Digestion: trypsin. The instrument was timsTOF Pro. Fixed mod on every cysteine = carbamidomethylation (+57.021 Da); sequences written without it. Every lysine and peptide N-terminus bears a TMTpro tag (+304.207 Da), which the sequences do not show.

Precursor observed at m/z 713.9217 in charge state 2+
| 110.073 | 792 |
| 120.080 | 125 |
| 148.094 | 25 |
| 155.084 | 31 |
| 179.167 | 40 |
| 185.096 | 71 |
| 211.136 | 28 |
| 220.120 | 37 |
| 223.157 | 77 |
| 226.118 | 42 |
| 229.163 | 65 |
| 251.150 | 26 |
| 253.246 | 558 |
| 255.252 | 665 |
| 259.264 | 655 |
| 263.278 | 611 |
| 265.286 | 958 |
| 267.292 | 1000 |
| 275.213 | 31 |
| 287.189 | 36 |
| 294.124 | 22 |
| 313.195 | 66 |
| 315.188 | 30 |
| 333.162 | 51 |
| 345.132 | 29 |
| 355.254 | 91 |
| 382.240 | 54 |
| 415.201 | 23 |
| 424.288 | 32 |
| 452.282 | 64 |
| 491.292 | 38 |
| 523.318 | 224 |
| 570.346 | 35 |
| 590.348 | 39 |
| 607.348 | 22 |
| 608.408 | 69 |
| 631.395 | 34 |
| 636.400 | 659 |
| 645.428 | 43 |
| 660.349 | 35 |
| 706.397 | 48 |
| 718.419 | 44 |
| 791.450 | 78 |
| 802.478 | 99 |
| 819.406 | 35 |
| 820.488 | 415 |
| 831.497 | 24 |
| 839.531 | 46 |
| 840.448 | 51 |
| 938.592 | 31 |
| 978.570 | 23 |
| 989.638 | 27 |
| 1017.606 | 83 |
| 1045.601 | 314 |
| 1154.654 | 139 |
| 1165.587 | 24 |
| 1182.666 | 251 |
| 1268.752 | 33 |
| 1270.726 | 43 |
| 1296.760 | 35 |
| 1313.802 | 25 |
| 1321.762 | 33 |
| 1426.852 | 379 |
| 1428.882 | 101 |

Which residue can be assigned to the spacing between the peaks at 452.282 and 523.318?
For a gap of 71.036, the match is alanine (A), with residue mass 71.037.

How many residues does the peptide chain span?
The peptide has 10 residues.

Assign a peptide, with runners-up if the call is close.
FALPSPQHIL
How sure: 98%

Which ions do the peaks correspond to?
110.07 (imm H), 120.08 (imm F), 382.24 (y3), 424.29 (a1), 452.28 (b1), 523.32 (b2), 607.35 (y5), 608.41 (a3), 636.40 (b3), 660.35 (internal-PSPQHI), 791.45 (y7), 802.48 (b5-H2O), 820.49 (b5), 1017.61 (a7), 1045.60 (b7), 1182.67 (b8)

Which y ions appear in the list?
y3, y5 and y7.